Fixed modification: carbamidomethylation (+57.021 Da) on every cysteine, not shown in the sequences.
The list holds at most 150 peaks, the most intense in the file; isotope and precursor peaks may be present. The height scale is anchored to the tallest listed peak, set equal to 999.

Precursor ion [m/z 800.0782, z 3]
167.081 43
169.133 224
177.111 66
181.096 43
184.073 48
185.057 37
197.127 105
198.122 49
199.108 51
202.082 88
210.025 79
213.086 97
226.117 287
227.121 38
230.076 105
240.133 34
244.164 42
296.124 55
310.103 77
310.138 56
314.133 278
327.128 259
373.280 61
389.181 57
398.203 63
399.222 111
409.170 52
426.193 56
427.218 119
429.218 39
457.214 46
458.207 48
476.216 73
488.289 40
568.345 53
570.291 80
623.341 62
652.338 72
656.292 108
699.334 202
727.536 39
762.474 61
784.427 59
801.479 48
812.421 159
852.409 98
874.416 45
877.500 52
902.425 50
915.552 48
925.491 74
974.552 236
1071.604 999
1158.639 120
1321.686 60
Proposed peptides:
* NDPVPTDLPQYSPPDFLELLK	high
Modifications: none
Elemental formula: C111H168N24O35
Mass error: +1.0 ppm
Matched intensity: 73%
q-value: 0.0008
Precursor neutral mass: 2397.213 Da
Fragment matches:
- y9, 1071.604
- internal PQ, 226.117
- internal PTD, 314.133
- b3, 327.128
- y8, 974.552
- internal PV-28, 169.133
- internal PPDFLE, 699.334
- y10, 1158.639
- internal PTDL, 427.218
- internal PV, 197.127
- b2, 230.076
- b8, 852.409
- internal DP, 213.086
- a2, 202.082
- internal PPDFL, 570.291
- b3-17, 310.103
- a4, 398.203
- internal PVPTDL, 623.341
- y3, 373.280
- y6, 762.474
- internal PQY, 389.181
- internal PPD, 310.138
- b4, 426.193
- internal PTD-18, 296.124
- y7, 877.500
- b4-17, 409.170
- internal PT, 199.108
- internal PQ-28, 198.122
- internal PT-18, 181.096
- internal PQ isotope, 227.121

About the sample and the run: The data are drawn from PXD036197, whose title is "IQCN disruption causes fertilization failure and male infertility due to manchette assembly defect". Sample species: Mus musculus. Conditions of this sample: strain: C57BL/6J; material: testis; time: 8 weeks of age; extract: calmodulin immunoprecipitation eluate. Proteins were subjected to digestion with trypsin. Measured on Q Exactive HF. These are deconvoluted peaks, so an ion of higher charge, the precursor included, can appear at its 1+ m/z.